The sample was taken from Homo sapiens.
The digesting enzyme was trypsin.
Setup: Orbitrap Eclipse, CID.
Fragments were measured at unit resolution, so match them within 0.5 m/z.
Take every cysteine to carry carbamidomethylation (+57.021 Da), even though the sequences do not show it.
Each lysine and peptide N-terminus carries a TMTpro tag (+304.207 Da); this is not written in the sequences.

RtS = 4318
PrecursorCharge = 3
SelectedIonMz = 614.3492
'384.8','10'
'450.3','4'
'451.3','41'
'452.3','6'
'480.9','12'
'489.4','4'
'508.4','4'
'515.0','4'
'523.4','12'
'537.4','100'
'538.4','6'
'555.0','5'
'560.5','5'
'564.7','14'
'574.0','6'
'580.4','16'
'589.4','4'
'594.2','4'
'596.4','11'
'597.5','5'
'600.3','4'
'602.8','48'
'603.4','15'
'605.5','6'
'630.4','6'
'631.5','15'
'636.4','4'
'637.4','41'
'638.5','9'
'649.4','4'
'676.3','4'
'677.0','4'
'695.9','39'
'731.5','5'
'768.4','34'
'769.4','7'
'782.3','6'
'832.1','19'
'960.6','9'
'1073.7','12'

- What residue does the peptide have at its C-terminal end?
  Residue: lysine (K).

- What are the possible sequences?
  ELAIDNIMGEK
Certainty: 99%
Could also be: n/a

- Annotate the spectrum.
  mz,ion
384.8,y4 2+
451.3,y1
452.3,y1 13C
480.9,b6 2+
489.4,y6-H2O 2+
537.4,b7 2+
580.4,y2
600.3,b3-H2O
602.8,b8 2+
631.5,b9 2+
637.4,y3
638.5,y3 13C
695.9,b10 2+
731.5,b4
768.4,y4
769.4,y4 13C
960.6,b6
1073.7,b7

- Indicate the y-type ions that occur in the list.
  y1, y2, y3 and y4.

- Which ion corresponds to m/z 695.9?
  The ion b10 2+ gives the peak at m/z 695.9; it corresponds to the first 10 residues (ELAIDNIMGE), charge 2+.

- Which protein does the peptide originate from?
  Protein Aster-B (GRAMD1B, Q3KR37), residues 318 to 328.

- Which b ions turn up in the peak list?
  b4, b6, b7, b8, b9 and b10.